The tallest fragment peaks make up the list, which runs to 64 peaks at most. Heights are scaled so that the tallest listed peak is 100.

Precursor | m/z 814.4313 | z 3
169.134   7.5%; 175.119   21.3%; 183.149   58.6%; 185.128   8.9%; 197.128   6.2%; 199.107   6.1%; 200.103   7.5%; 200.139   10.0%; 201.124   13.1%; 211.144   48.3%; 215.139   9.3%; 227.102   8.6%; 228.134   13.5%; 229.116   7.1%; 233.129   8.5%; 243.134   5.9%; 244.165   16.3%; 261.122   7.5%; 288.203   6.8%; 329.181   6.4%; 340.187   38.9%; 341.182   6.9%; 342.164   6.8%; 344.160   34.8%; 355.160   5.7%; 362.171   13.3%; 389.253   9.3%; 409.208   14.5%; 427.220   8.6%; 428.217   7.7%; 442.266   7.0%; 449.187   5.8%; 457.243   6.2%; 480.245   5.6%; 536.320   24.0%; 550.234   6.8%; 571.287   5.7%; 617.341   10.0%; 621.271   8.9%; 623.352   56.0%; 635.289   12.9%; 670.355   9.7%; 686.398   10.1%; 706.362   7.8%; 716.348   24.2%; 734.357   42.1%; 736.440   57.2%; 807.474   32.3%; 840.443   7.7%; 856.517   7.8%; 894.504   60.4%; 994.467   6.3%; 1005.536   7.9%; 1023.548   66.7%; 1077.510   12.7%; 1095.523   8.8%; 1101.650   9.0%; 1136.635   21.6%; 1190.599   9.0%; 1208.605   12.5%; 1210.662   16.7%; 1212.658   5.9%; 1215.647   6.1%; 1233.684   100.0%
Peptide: LATAMM(+15.99)VPYTLPLESALSFTIR
How sure: uncertain, 50%
Other possibilities: LATAM(+15.99)MVPYTLPLESALSFTIR (uncertain, 50%)
The site of the modification is ambiguous.
Organism: Homo sapiens | Precursor neutral mass: 2440.272 Da
Annotation under the best match:
  1233.684 y11
  1023.548 y9
  894.504 y8
  183.149 LP-CO internal
  736.440 y6
  623.352 y5
  211.144 LP internal
  734.357 b7
  340.187 PLE internal
  344.160 PYT-H2O internal
  807.474 y7
  716.348 b7-H2O
  536.320 y4
  1136.635 y10
  175.119 y1
  362.171 PYT internal
  201.124 LS internal
  635.289 b6
  1077.510 b10-H2O
  1208.605 b11
  617.341 y11^2+
  670.355 b7-CH4SO
  215.139 TL internal
  389.253 y3
  1190.599 b11-H2O
  185.128 b2
  1095.523 b10
  427.220 PLES internal
  233.129 PY-CO internal
  1005.536 y9-H2O
  706.362 a7
  261.122 PY internal
  169.134 VP-CO internal
  288.203 y2
  994.467 b9
  197.128 VP internal
  243.134 LE internal
  449.187 AMM(+15.99)V internal
  571.287 b6-CH4SO

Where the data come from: Sample: Homo sapiens. Recorded for this sample: material: cell line; strain: OVSAHO. Protease used: trypsin. Spectra were acquired by HCD fragmentation.